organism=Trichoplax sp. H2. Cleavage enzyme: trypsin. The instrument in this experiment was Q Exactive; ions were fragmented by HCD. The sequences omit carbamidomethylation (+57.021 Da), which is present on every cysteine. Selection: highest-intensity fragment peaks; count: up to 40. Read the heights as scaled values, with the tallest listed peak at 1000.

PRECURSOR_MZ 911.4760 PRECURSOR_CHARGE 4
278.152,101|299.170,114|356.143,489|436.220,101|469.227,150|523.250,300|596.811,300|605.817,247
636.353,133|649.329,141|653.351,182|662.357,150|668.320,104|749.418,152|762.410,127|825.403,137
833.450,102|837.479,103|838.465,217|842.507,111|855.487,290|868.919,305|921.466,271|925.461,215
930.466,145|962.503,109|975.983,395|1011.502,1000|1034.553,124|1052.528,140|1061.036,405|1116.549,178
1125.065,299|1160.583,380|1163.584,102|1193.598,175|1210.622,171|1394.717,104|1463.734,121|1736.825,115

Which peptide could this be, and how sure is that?
QLSKPVTTPEEIAQVATISAN(deam)GDKEIGDLISSAMK - 0.95

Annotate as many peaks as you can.
278.152 -> y2 | 436.220 -> y4 | 523.250 -> y5 | 749.418 -> y7 | 921.466 -> y9 | 1034.553 -> y10 | 1163.584 -> y11 | 1463.734 -> y14 | 825.403 -> y16++ | 1736.825 -> y17 | 868.919 -> y17++ | 925.461 -> y18++ | 975.983 -> y19++ | 1011.502 -> y20++ | 1061.036 -> y21++ | 1125.065 -> y22++ | 1160.583 -> y23++ | 855.487 -> b8 | 1210.622 -> b11 | 605.817 -> b11++ | 662.357 -> b12++ | 1052.528 -> y21-NH3++ | 1116.549 -> y22-NH3++ | 837.479 -> b8-H2O | 838.465 -> b8-NH3 | 1193.598 -> b11-NH3 | 596.811 -> b11-H2O++ | 653.351 -> b12-H2O++ | 299.170 -> int(AQV) | 356.143 -> int(PEE) | 469.227 -> int(PEEI) | 668.320 -> int(PEEIAQ)